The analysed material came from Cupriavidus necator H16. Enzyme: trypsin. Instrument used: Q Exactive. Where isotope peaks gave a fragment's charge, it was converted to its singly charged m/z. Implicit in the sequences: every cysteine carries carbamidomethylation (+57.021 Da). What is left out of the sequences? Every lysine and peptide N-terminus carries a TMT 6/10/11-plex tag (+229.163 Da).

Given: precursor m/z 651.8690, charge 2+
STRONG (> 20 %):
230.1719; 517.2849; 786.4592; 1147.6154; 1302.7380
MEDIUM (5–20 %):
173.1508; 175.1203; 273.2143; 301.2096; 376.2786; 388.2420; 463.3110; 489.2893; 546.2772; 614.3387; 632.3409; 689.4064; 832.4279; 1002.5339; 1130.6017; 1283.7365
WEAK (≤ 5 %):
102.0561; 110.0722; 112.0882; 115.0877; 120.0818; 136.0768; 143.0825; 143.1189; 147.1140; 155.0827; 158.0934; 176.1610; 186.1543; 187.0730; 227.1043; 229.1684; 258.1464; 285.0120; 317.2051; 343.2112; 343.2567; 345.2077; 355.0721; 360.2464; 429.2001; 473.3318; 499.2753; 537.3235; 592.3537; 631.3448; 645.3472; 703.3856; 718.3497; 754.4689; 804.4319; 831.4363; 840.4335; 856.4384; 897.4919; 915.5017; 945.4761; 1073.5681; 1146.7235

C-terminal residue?
Residue: lysine (K).

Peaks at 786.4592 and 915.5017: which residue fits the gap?
Gap 129.0425: glutamate (E), residue mass 129.0426.

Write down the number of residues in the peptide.
Its length is 8 residues.

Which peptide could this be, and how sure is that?
ASEPPESK (99%)

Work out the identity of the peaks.
102.0561 = immonium E, 230.1719 = cleaved tag, 273.2143 = a1, 301.2096 = b1, 345.2077 = y4++, 360.2464 = a2, 376.2786 = y1, 388.2420 = b2, 463.3110 = y2, 489.2893 = a3, 499.2753 = b3-H2O, 517.2849 = b3, 592.3537 = y3, 614.3387 = b4, 689.4064 = y4, 786.4592 = y5, 840.4335 = b6, 897.4919 = y6-H2O, 915.5017 = y6, 1002.5339 = y7, 1302.7380 = precursor

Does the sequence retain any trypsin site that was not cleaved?
None.

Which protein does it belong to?
Cysteine--tRNA ligase (cysS, Q0KCA9), residues 191 to 198.